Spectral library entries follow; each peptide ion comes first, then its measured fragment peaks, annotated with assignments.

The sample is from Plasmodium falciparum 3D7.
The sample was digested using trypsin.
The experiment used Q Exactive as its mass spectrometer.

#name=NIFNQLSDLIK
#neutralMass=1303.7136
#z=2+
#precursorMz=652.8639
|| m/z || RelativeIntensity % || Annotation ||
|| 120.074 || 9 ||  ||
|| 126.091 || 4 ||  ||
|| 129.103 || 4 || y1-H2O ||
|| 130.065 || 1 ||  ||
|| 130.086 || 3 || y1-NH3 ||
|| 136.076 || 3 ||  ||
|| 141.102 || 5 ||  ||
|| 147.113 || 9 || y1 ||
|| 155.118 || 12 ||  ||
|| 159.092 || 4 ||  ||
|| 175.119 || 3 ||  ||
|| 183.113 || 13 || int LS-H2O ||
|| 199.181 || 1 ||  ||
|| 200.140 || 100 || a2 ||
|| 201.123 || 3 || int LS ||
|| 228.134 || 30 || b2 ||
|| 229.117 || 1 || int DL ||
|| 233.165 || 5 || int IF-CO ||
|| 243.109 || 2 || int NQ ||
|| 260.198 || 5 || y2 ||
|| 261.159 || 3 || int IF ||
|| 262.119 || 5 || int FN ||
|| 316.149 || 6 || int LSD ||
|| 356.195 || 1 || int NQL ||
|| 358.178 || 1 || b3-NH3 ||
|| 369.177 || 11 ||  ||
|| 373.281 || 4 || y3 ||
|| 375.203 || 16 || b3 ||
|| 390.179 || 5 || int FNQ ||
|| 397.171 || 6 ||  ||
|| 401.239 || 1 ||  ||
|| 406.228 || 1 ||  ||
|| 423.238 || 1 ||  ||
|| 429.233 || 2 || int LSDL ||
|| 482.262 || 2 ||  ||
|| 488.308 || 4 || y4 ||
|| 503.264 || 2 || int IFNQ ||
|| 558.249 || 1 ||  ||
|| 575.341 || 22 || y5 ||
|| 578.330 || 1 ||  ||
|| 638.389 || 1 ||  ||
|| 648.362 || 2 ||  ||
|| 671.329 || 2 ||  ||
|| 673.901 || 2 ||  ||
|| 688.420 || 16 || y6 ||
|| 713.376 || 2 ||  ||
|| 773.388 || 1 ||  ||
|| 795.421 || 14 ||  ||
|| 799.461 || 5 || y7-NH3 ||
|| 801.381 || 1 ||  ||
|| 816.482 || 4 || y7 ||
|| 896.467 || 2 ||  ||
|| 908.503 || 2 ||  ||
|| 913.501 || 4 || y8-NH3 ||
|| 930.526 || 28 || y8 ||
|| 996.043 || 2 ||  ||
|| 1043.727 || 1 ||  ||
|| 1060.571 || 3 || y9-NH3 ||
|| 1061.549 || 2 ||  ||
|| 1077.595 || 62 || y9 ||
|| 1200.640 || 2 ||  ||
|| 1314.346 || 2 ||  ||
|| 1345.791 || 16 ||  ||
|| 1515.896 || 10 ||  ||
How sure: 0.99

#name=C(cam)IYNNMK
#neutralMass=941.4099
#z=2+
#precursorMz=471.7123
|| m/z || RelativeIntensity % || Annotation ||
|| 120.080 || 3 ||  ||
|| 126.091 || 12 ||  ||
|| 129.102 || 21 || y1-H2O ||
|| 130.050 || 1 ||  ||
|| 130.086 || 6 || y1-NH3 ||
|| 133.043 || 8 || a1 ||
|| 136.076 || 14 || immonium Y ||
|| 147.113 || 9 || y1 ||
|| 148.060 || 4 ||  ||
|| 155.118 || 7 ||  ||
|| 161.038 || 10 ||  ||
|| 175.119 || 5 ||  ||
|| 183.113 || 3 ||  ||
|| 185.072 || 1 ||  ||
|| 199.180 || 4 ||  ||
|| 201.105 || 4 ||  ||
|| 204.135 || 3 ||  ||
|| 228.116 || 2 ||  ||
|| 229.101 || 16 ||  ||
|| 246.127 || 100 || a2 ||
|| 249.160 || 2 ||  ||
|| 260.197 || 3 ||  ||
|| 274.122 || 10 || b2 ||
|| 278.113 || 14 || int YN ||
|| 278.152 || 4 || y2 ||
|| 318.166 || 3 ||  ||
|| 375.129 || 3 ||  ||
|| 385.225 || 3 ||  ||
|| 392.156 || 10 || int YNN ||
|| 392.197 || 9 || y3 ||
|| 429.678 || 2 ||  ||
|| 447.200 || 3 ||  ||
|| 462.706 || 4 || precursor-H2O(2+) ||
|| 506.239 || 12 || y4 ||
|| 517.214 || 3 ||  ||
|| 574.645 || 3 ||  ||
|| 606.331 || 7 ||  ||
|| 669.303 || 86 || y5 ||
|| 715.398 || 9 ||  ||
|| 782.384 || 3 || y6 ||
How sure: 0.99

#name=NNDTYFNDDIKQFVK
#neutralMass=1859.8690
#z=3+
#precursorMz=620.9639
|| m/z || RelativeIntensity % || Annotation ||
|| 120.078 || 18 || immonium F ||
|| 129.102 || 13 || y1-H2O ||
|| 130.086 || 14 || y1-NH3 ||
|| 136.076 || 28 || immonium Y ||
|| 142.061 || 2 ||  ||
|| 147.113 || 26 || y1 ||
|| 167.045 || 6 ||  ||
|| 184.072 || 14 ||  ||
|| 185.056 || 2 ||  ||
|| 195.040 || 8 ||  ||
|| 212.067 || 18 || b2-NH3 ||
|| 229.093 || 12 || b2 ||
|| 230.077 || 7 || int ND ||
|| 237.123 || 13 || int TY-CO ||
|| 246.180 || 8 || y2 ||
|| 260.196 || 5 ||  ||
|| 262.119 || 3 || int FN ||
|| 265.118 || 6 || int TY ||
|| 276.134 || 2 || int QF ||
|| 283.144 || 12 || int YF-CO ||
|| 296.088 || 2 ||  ||
|| 310.066 || 9 ||  ||
|| 311.139 || 2 || int YF ||
|| 323.100 || 2 ||  ||
|| 327.093 || 6 || b3-NH3 ||
|| 344.121 || 3 || b3 ||
|| 345.103 || 4 || int NDD ||
|| 351.093 || 2 ||  ||
|| 362.134 || 6 || int DTY-H2O ||
|| 365.110 || 4 ||  ||
|| 375.202 || 2 || int QFV ||
|| 377.144 || 3 || int FND ||
|| 380.147 || 3 || int DTY ||
|| 382.137 || 2 ||  ||
|| 383.119 || 5 ||  ||
|| 393.102 || 2 ||  ||
|| 393.251 || 10 || y3 ||
|| 404.233 || 2 ||  ||
|| 411.118 || 3 ||  ||
|| 428.142 || 4 || b4-NH3 ||
|| 445.168 || 2 || b4 ||
|| 492.169 || 5 || int FNDD ||
|| 496.774 || 2 || y8(2+) ||
|| 503.298 || 7 || y4-H2O ||
|| 504.285 || 6 || y4-NH3 ||
|| 521.306 || 9 || y4 ||
|| 609.615 || 3 ||  ||
|| 618.823 || 3 || y10-NH3(2+) ||
|| 649.401 || 18 || y5 ||
|| 717.378 || 2 ||  ||
|| 762.484 || 18 || y6 ||
|| 789.216 || 2 ||  ||
|| 807.893 || 3 || y13-H2O(2+) ||
|| 816.903 || 5 || y13(2+) ||
|| 829.413 || 2 ||  ||
|| 861.405 || 5 ||  ||
|| 877.511 || 9 || y7 ||
|| 992.538 || 10 || y8 ||
|| 1089.559 || 6 || y9-NH3 ||
|| 1106.587 || 51 || y9 ||
|| 1108.564 || 3 ||  ||
|| 1253.640 || 100 || y10 ||
|| 1416.716 || 45 || y11 ||
|| 1517.757 || 19 || y12 ||
How sure: 0.99

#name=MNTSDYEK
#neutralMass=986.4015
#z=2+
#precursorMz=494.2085
|| m/z || RelativeIntensity % || Annotation ||
|| 126.178 || 3 ||  ||
|| 127.098 || 3 ||  ||
|| 127.700 || 3 ||  ||
|| 128.071 || 4 ||  ||
|| 129.102 || 51 || y1-H2O ||
|| 130.087 || 23 || y1-NH3 ||
|| 136.076 || 42 || immonium Y ||
|| 147.113 || 38 || y1 ||
|| 159.058 || 6 ||  ||
|| 173.127 || 4 ||  ||
|| 175.120 || 9 ||  ||
|| 200.140 || 6 ||  ||
|| 201.069 || 48 ||  ||
|| 214.118 || 5 ||  ||
|| 216.098 || 7 || int NT ||
|| 216.251 || 5 ||  ||
|| 226.118 || 8 ||  ||
|| 229.064 || 23 || b2-NH3 ||
|| 240.133 || 6 ||  ||
|| 246.091 || 45 || b2 ||
|| 258.145 || 21 || y2-H2O ||
|| 276.157 || 9 || y2 ||
|| 293.114 || 13 || int YE ||
|| 298.610 || 8 ||  ||
|| 304.112 || 7 ||  ||
|| 419.685 || 14 || y7-H2O(2+) ||
|| 439.220 || 46 || y3 ||
|| 455.860 || 8 ||  ||
|| 462.733 || 7 ||  ||
|| 476.692 || 12 ||  ||
|| 554.249 || 12 || y4 ||
|| 611.992 || 10 ||  ||
|| 623.366 || 10 ||  ||
|| 641.277 || 49 || y5 ||
|| 677.010 || 9 ||  ||
|| 701.354 || 11 ||  ||
|| 742.322 || 92 || y6 ||
|| 838.357 || 36 || y7-H2O ||
|| 839.340 || 100 || y7-NH3 ||
|| 856.372 || 87 || y7 ||
|| 864.080 || 11 ||  ||
|| 923.456 || 20 ||  ||
|| 980.386 || 12 ||  ||
How sure: 0.99

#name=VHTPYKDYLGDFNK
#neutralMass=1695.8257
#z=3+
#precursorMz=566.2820
|| m/z || RelativeIntensity % || Annotation ||
|| 120.078 || 9 ||  ||
|| 129.103 || 32 || y1-H2O ||
|| 130.087 || 3 || y1-NH3 ||
|| 136.076 || 16 || immonium Y ||
|| 147.077 || 6 ||  ||
|| 147.113 || 10 || y1 ||
|| 159.113 || 3 ||  ||
|| 164.119 || 3 ||  ||
|| 166.061 || 14 ||  ||
|| 175.071 || 6 ||  ||
|| 199.180 || 2 ||  ||
|| 201.124 || 3 ||  ||
|| 209.140 || 5 || a2 ||
|| 214.119 || 4 ||  ||
|| 220.108 || 10 ||  ||
|| 226.119 || 8 ||  ||
|| 230.077 || 5 ||  ||
|| 233.128 || 3 ||  ||
|| 237.134 || 44 || b2 ||
|| 239.114 || 7 ||  ||
|| 249.160 || 3 ||  ||
|| 251.102 || 5 ||  ||
|| 256.129 || 12 ||  ||
|| 261.156 || 7 || y2 ||
|| 276.145 || 4 ||  ||
|| 338.180 || 13 || b3 ||
|| 362.673 || 4 ||  ||
|| 389.219 || 5 || int PYK ||
|| 408.222 || 8 || y3 ||
|| 412.209 || 8 || b7-H2O(2+) ||
|| 479.742 || 2 ||  ||
|| 486.234 || 3 || y8(2+) ||
|| 493.743 || 3 || b8-H2O(2+) ||
|| 512.258 || 2 ||  ||
|| 524.250 || 2 ||  ||
|| 525.784 || 6 ||  ||
|| 533.259 || 7 || y13(3+) ||
|| 580.273 || 31 || y5 ||
|| 598.308 || 5 ||  ||
|| 605.298 || 3 ||  ||
|| 680.834 || 5 ||  ||
|| 687.310 || 3 ||  ||
|| 693.357 || 14 || y6 ||
|| 713.336 || 3 ||  ||
|| 721.841 || 5 ||  ||
|| 752.868 || 3 ||  ||
|| 762.371 || 5 ||  ||
|| 793.455 || 67 ||  ||
|| 823.399 || 5 ||  ||
|| 856.411 || 11 || y7 ||
|| 908.484 || 14 ||  ||
|| 971.447 || 13 || y8 ||
|| 1080.531 || 64 ||  ||
|| 1099.514 || 5 ||  ||
|| 1100.566 || 4 ||  ||
|| 1193.621 || 63 ||  ||
|| 1262.562 || 4 ||  ||
|| 1308.646 || 40 ||  ||
|| 1359.657 || 13 || y11 ||
|| 1405.668 || 7 ||  ||
|| 1422.681 || 100 ||  ||
|| 1460.709 || 25 || y12 ||
|| 1521.750 || 30 ||  ||
|| 1579.759 || 10 || y13-H2O ||
How sure: 0.99